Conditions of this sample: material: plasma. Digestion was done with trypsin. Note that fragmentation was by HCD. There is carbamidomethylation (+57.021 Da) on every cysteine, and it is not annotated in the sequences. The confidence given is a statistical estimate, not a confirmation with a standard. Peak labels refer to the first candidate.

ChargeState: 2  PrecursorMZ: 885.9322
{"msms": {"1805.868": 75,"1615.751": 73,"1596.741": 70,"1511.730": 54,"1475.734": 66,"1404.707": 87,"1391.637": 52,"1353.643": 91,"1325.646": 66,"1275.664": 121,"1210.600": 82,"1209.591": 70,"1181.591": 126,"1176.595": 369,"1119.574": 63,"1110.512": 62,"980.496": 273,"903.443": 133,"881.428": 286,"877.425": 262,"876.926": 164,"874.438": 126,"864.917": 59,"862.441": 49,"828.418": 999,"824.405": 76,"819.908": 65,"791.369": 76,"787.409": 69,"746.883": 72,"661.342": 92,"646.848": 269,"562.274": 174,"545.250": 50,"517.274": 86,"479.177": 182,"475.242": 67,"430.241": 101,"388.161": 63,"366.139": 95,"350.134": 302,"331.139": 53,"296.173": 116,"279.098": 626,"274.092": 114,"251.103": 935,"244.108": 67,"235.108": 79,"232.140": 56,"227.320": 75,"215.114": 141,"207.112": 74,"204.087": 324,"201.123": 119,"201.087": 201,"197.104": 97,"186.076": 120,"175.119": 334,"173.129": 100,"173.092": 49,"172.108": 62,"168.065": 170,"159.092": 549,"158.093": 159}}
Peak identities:
  175.12 y1 +R
  232.14 y2 +G
  475.24 y4 +GW
  562.27 y5 +S
  661.34 y6 +V
  824.41 y7 +Y
  881.43 y8 +G
  980.50 y9 +V
  646.85 y12²⁺ +VGR
  746.88 y14²⁺ +AE
  828.42 y15²⁺ +Y
  279.10 b2 +DY
  350.13 b3 +A
  479.18 b4 +E
  791.37 b7 +VGR
  1110.51 b10 +VGY
  1209.59 b11 +V
  1353.64 b13 +SG
  1596.74 b15 +WG
  158.09 y1-NH3
  215.11 y2-NH3
  545.25 y5-NH3
  1119.57 y10-NH3
  1176.60 y11-NH3
  1275.66 y12-NH3
  1404.71 y13-NH3
  1475.73 y14-NH3
  819.91 y15-NH3²⁺
  251.10 a2
  1181.59 a11
  1325.65 a13
  876.93 precursor-H2O²⁺
  877.43 precursor-NH3²⁺
  173.09 internal-AE-CO
  201.09 internal-AE
  207.11 internal-YA-CO
  235.11 internal-YA
  244.11 internal-GW
  331.14 internal-SGW
  388.16 internal-SGWG
  159.09 immonium W
  1210.60 b11 iso1
Suggested sequence: DYAEVGRVGYVSGWGR
Match confidence: very strong, 99%
Runners-up: none
Modifications: none; Monoisotopic mass: 1769.8485 Da; Cleavages seen: 13 of 15; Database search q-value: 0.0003; Precursor neutral mass: 1769.850 Da